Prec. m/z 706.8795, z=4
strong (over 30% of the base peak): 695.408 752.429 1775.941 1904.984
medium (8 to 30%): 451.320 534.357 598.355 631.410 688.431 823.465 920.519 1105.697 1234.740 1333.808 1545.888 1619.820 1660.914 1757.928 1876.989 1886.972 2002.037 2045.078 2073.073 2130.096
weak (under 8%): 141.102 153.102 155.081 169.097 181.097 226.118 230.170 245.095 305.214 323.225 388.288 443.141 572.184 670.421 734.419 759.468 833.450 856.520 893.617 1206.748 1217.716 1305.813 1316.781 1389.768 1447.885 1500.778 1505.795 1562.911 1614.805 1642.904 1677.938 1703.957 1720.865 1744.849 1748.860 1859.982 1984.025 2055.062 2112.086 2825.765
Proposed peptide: (tmtpro)-K(tmtpro)RPDEVPDDDEPAGPM(ox)K(tmtpro)
Probability: 99%
Mods: a TMTpro tag on the N-terminus, a TMTpro tag on K1, oxidation on M16 and a TMTpro tag on K17
Elemental formula: C103[13C]21H201N25[15N]6O40S
Precursor mass error: -0.2 ppm
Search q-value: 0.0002
Measured neutral mass: 2823.489 Da
Order taken from the database: K1-R2, P3-D4, P7-D8
Peak identities: {"451.320": "y1", "598.355": "y2", "695.408": "y3", "752.429": "y4", "823.465": "y5", "920.519": "y6", "893.617": "b2", "1105.697": "b4", "1234.740": "b5", "1333.808": "b6", "1545.888": "b8", "1660.914": "b9", "1775.941": "b10", "1904.984": "b11", "2002.037": "b12", "2073.073": "b13", "2130.096": "b14", "534.357": "y2-CH4SO", "631.410": "y3-CH4SO", "688.431": "y4-CH4SO", "734.419": "y4-H2O", "759.468": "y5-CH4SO", "856.520": "y6-CH4SO", "1217.716": "b5-NH3", "1316.781": "b6-NH3", "1642.904": "b9-H2O", "1757.928": "b10-H2O", "1886.972": "b11-H2O", "1984.025": "b12-H2O", "2055.062": "b13-H2O", "2112.086": "b14-H2O", "1206.748": "a5", "1305.813": "a6", "1876.989": "a11", "2045.078": "a13", "141.102": "internal-PA-CO", "155.081": "internal-GP", "169.097": "internal-PA", "226.118": "internal-PAG", "245.095": "internal-PM(ox)", "443.141": "internal-PDDD", "572.184": "internal-PDDDE", "305.214": "intact tag"}

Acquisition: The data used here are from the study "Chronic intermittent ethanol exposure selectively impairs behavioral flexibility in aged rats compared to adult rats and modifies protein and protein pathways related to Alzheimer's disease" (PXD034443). Taxon: Rattus norvegicus. Conditions of this sample: material: hippocampus; time: young adult (8 weeks old at start); tmt mix: ethanol gavage and water gavage rats; fraction: 21. The proteins were cleaved with trypsin. Source instrument: Q Exactive HF.